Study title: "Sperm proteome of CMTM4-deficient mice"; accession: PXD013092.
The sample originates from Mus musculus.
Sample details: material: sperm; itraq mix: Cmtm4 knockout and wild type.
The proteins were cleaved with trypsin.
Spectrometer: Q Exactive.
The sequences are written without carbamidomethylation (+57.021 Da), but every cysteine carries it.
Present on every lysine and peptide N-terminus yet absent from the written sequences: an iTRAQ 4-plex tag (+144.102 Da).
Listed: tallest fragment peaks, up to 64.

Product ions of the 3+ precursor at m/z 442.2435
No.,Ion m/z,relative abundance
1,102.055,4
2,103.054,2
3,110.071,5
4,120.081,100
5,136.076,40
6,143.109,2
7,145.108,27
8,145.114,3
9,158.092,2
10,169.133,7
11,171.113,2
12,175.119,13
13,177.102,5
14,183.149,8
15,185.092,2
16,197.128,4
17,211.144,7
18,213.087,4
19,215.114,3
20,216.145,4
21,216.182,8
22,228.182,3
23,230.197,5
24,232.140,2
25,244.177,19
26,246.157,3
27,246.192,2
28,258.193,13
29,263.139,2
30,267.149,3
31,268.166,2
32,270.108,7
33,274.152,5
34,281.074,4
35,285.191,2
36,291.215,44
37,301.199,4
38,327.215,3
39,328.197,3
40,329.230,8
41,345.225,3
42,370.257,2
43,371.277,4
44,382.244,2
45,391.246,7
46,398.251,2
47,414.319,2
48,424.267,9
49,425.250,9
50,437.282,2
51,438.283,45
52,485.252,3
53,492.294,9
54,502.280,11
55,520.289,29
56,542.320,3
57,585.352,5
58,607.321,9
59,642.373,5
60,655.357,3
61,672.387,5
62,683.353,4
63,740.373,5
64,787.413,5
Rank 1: VFEYGFFK, firm
Chemical formula: C62[13C]6H93N11[15N]2O14 | Theoretical neutral mass: 1323.7107 Da | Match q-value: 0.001 | Protein's organism: Mus musculus | Measured neutral mass: 1323.709 Da | Order not shown by the fragments: none
Annotation: y1 +K (291.215); y2 +F (438.283); y3 +F (585.352); y4 +G (642.373); b1 +V (244.177); b2 +F (391.246); b3 +E (520.289); b4 +Y (683.353); b5 +G (740.373); b3-H2O (502.280); a1 (216.182); a3 (492.294); a4 (655.357); imm E (102.055); imm F (120.081); imm Y (136.076); cleaved tag (145.108)